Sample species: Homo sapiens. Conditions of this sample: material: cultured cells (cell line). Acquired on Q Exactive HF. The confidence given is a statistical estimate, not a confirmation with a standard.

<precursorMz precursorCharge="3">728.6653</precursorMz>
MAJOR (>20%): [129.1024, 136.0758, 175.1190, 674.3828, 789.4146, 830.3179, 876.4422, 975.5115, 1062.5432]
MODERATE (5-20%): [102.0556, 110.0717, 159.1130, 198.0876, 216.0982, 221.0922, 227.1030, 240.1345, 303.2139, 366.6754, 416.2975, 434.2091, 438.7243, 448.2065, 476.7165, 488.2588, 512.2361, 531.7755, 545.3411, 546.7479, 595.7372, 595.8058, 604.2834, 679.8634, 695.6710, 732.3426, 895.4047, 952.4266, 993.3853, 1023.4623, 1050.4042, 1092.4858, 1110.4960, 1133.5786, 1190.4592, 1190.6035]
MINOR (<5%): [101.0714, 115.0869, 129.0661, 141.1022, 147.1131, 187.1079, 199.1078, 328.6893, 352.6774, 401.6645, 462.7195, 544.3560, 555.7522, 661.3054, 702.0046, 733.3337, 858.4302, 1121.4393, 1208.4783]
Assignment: none found